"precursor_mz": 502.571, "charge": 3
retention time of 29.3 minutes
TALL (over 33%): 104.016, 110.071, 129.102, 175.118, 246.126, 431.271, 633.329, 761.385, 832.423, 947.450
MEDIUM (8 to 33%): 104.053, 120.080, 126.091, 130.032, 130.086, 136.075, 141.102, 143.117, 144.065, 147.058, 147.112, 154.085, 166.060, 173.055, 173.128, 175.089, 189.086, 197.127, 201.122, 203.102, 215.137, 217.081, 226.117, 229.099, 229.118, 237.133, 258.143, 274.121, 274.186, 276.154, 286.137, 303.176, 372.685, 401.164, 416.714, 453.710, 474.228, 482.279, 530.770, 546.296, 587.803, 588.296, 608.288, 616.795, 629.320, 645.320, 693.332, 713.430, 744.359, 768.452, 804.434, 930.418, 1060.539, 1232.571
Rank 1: C[Propionamide]VGDLDAQSDKQR [medium]
Precursor neutral mass: 1504.691 Da
Ion assignments:
147.058  a_1
173.055  int GD
175.118  y_1
201.122  int DL-CO
229.118  int DL
246.126  a_2
274.121  b_2
286.137  int GDL
303.176  y_2
372.685  y_6-NH3 2+
401.164  int GDLD
416.714  y_7 2+
431.271  y_3
474.228  y_8 2+
530.770  y_9 2+
546.296  y_4
616.795  y_11 2+
633.329  y_5
744.359  y_6-NH3
761.385  y_6
832.423  y_7
930.418  y_8-NH3
947.450  y_8
1060.539  y_9
1232.571  y_11

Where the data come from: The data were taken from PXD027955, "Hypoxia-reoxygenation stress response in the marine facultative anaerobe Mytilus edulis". Species: Mytilus edulis. Recorded for this sample: material: digestive gland mitochondria; extract: phosphoprotein enrichment; treatment: hypoxia-reoxygenation (10 min anoxia, 15 min reoxygenation). Proteins were cut into peptides with trypsin. Instrument = Q Exactive.